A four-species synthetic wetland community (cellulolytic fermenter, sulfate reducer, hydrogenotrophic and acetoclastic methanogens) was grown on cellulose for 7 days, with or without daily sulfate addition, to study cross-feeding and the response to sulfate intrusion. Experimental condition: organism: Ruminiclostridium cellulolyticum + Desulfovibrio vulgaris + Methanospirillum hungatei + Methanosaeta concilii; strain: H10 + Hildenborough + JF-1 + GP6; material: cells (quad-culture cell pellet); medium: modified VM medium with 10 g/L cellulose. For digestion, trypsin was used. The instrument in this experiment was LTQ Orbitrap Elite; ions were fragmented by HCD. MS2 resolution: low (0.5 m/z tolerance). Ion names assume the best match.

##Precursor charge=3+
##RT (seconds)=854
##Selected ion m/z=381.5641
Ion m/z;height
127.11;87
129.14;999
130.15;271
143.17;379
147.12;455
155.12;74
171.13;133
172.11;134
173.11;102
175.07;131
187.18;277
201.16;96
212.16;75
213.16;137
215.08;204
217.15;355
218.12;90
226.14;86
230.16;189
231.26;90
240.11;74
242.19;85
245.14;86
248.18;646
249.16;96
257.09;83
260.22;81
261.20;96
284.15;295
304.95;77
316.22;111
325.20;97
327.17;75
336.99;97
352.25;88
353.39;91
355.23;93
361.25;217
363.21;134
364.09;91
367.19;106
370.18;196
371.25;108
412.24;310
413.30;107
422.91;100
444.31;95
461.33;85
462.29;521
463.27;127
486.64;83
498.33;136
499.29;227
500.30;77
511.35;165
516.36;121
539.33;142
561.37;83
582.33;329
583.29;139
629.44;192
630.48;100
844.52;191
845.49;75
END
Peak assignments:
- 129.14: y1-18
- 248.18: y2
- 462.29: y4
- 147.12: y1
- 143.17: a2
- 582.33: b6
- 361.25: y3
- 844.52: y8
- 230.16: y2-18
- 511.35: b5
- 583.29: b6 isotope
- 171.13: b2
- 463.27: y4 isotope
- 422.91: y8^2+
- 444.31: y4-18
- 561.37: y5
- 845.49: y8 isotope
Leading candidate: AVKPDAVTLTK, probability 99%
Elemental formula: C51H91N13O16
Explained intensity: 44%
Backbone bonds with an ion: 8 of 10
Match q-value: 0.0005
Protein: Phosphate transport regulator (Ccel_2118, B8I430)
Taxon: Ruminiclostridium cellulolyticum
Precursor neutral mass: 1141.670 Da